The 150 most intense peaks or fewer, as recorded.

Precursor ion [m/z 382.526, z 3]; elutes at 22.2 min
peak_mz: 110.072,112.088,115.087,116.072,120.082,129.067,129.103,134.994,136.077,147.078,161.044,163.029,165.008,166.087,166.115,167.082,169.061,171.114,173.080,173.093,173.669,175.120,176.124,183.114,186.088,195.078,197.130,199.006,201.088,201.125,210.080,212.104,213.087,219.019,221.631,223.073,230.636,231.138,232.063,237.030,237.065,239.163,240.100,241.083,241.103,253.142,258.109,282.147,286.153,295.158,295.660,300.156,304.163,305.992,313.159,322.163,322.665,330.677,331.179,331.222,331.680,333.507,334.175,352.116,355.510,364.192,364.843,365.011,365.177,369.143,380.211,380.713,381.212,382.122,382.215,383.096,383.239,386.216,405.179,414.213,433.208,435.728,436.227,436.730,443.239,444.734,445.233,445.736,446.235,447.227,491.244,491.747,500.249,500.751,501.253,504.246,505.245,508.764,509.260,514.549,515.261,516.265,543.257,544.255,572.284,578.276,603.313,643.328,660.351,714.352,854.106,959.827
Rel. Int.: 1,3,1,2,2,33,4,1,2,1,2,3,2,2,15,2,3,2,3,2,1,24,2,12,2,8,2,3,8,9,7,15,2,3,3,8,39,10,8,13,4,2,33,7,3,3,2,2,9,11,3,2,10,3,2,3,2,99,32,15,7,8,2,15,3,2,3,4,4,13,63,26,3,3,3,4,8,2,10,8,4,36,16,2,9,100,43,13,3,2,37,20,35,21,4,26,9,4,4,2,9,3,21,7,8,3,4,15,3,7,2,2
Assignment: EQEVAEERR (0.99)
Theoretical neutral mass: 1144.5473 Da
Matched intensity: 63%
Taxon: Homo sapiens
Order taken from the database: none
Peak labels:
y(7)++: 444.734
y(5)++: 330.677
y(6)++: 380.211
y(7)++ M+1: 445.233
y(3)++: 230.636
y(7)-H2O++: 435.728
y(8)-NH3++: 500.249
b(2)-H2O: 240.100
y(5)++ M+1: 331.179
y(6)++ M+1: 380.713
y(1): 175.120
y(8)-NH3++ M+1: 500.751
y(7)-H2O++ M+1: 436.227
y(2)++: 166.115
y(2): 331.222
b(3)-H2O: 369.143
y(7)++ M+2: 445.736
y(4)++: 295.158
y(3)++ M+1: 231.138
y(3)-NH3: 443.239
y(4)-H2O++: 286.153
int AE: 201.088
y(4)-NH3: 572.284
y(5)++ M+2: 331.680
b(2)-NH3: 241.083
y(8)++: 508.764
y(8)-NH3++ M+2: 501.253
immonium R-NH3: 112.088
y(6)++ M+2: 381.212
y(7)++ M+3: 446.235
y(4)++ M+1: 295.660
y(5)-NH3++: 322.163
b(2)-H2O M+1: 241.103
y(3)-H2O++: 221.631
y(5): 660.351
int EVA-H2O: 282.147
int VA: 171.114
y(7)-H2O++ M+2: 436.730
y(5)-NH3++ M+1: 322.665
int EVA: 300.156
b(2): 258.109
y(1) M+1: 176.124
int AE-CO: 173.093

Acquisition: Sample from Homo sapiens. The digest was prepared with trypsin. The peptide ions were fragmented by HCD.